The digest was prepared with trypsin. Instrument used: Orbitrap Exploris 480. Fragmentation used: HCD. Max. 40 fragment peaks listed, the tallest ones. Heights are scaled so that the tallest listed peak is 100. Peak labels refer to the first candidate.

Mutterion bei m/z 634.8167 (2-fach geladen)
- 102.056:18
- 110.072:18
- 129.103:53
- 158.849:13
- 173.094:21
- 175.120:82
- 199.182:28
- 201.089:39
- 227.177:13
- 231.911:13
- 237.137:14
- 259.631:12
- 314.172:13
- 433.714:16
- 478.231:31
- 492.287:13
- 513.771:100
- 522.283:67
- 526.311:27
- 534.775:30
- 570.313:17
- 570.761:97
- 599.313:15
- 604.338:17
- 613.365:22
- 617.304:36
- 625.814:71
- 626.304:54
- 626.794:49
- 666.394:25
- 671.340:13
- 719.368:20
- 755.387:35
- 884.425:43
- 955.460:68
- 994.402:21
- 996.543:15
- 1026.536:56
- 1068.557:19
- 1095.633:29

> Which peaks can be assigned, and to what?
175.12,y1
526.31,y4
755.39,y6
884.43,y7
955.46,y8
478.23,y8 2+
1068.56,y9
534.78,y9 2+
201.09,b2
314.17,b3
433.71,y7-H2O 2+
102.06,a1
173.09,a2
625.81,prec-H2O 2+
626.30,prec-NH3 2+
110.07,H immonium

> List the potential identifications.
EALAENDHTLR
Estimated confidence: near certain